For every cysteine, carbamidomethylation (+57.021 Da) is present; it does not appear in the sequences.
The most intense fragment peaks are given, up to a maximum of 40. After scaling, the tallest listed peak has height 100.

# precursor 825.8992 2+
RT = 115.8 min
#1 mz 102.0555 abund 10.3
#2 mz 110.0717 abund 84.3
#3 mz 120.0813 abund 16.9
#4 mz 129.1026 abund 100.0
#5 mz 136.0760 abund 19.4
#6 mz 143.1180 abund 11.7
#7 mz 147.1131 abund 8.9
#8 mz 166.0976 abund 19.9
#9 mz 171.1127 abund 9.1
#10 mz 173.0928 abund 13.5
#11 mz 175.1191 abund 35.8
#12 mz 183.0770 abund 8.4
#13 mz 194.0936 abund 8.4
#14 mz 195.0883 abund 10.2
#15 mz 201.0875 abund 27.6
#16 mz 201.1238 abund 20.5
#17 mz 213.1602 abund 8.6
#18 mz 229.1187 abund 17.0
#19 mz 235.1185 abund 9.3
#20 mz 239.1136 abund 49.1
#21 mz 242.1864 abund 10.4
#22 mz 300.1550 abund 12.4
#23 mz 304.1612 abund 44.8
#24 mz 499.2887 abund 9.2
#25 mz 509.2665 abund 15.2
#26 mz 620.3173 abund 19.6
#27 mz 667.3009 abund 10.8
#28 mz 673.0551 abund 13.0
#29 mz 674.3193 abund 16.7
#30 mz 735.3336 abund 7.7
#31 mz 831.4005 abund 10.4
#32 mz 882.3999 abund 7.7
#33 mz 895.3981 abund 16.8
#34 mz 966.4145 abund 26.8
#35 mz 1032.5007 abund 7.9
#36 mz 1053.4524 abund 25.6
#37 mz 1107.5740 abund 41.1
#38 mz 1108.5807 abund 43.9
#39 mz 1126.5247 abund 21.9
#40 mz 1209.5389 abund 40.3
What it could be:
1. EALKGVSPSDFTDER: 0.99
Modifications: none
Molecular formula: C70H111N19O27
Calculated monoisotopic mass: 1649.7897 Da
Mass error: -3.5 ppm
From protein: Protein tex (tex, A0ABR4RHD6)
Species: Bordetella bronchiseptica
Assigned peaks:
#1 mz 102.0555 abund 10.3 a1
#2 mz 110.0717 abund 84.3 none
#3 mz 120.0813 abund 16.9 imm. F
#4 mz 129.1026 abund 100.0 none
#5 mz 136.0760 abund 19.4 none
#6 mz 143.1180 abund 11.7 none
#7 mz 147.1131 abund 8.9 none
#8 mz 166.0976 abund 19.9 none
#9 mz 171.1127 abund 9.1 none
#10 mz 173.0928 abund 13.5 a2
#11 mz 175.1191 abund 35.8 y1
#12 mz 183.0770 abund 8.4 b2-H2O
#13 mz 194.0936 abund 8.4 none
#14 mz 195.0883 abund 10.2 none
#15 mz 201.0875 abund 27.6 b2
#16 mz 201.1238 abund 20.5 none
#17 mz 213.1602 abund 8.6 none
#18 mz 229.1187 abund 17.0 none
#19 mz 235.1185 abund 9.3 none
#20 mz 239.1136 abund 49.1 none
#21 mz 242.1864 abund 10.4 none
#22 mz 300.1550 abund 12.4 none
#23 mz 304.1612 abund 44.8 y2
#24 mz 499.2887 abund 9.2 b5
#25 mz 509.2665 abund 15.2 none
#26 mz 620.3173 abund 19.6 none
#27 mz 667.3009 abund 10.8 y5
#28 mz 673.0551 abund 13.0 none
#29 mz 674.3193 abund 16.7 b13++
#30 mz 735.3336 abund 7.7 none
#31 mz 831.4005 abund 10.4 none
#32 mz 882.3999 abund 7.7 none
#33 mz 895.3981 abund 16.8 none
#34 mz 966.4145 abund 26.8 y8
#35 mz 1032.5007 abund 7.9 none
#36 mz 1053.4524 abund 25.6 y9
#37 mz 1107.5740 abund 41.1 none
#38 mz 1108.5807 abund 43.9 none
#39 mz 1126.5247 abund 21.9 none
#40 mz 1209.5389 abund 40.3 y11

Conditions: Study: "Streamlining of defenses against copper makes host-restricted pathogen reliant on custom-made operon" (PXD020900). organism=Bordetella bronchiseptica. The sample: material: cells; medium: Stainer-Scholte medium. Protein digestion was performed with trypsin. Tandem mass spectra were obtained on Q Exactive.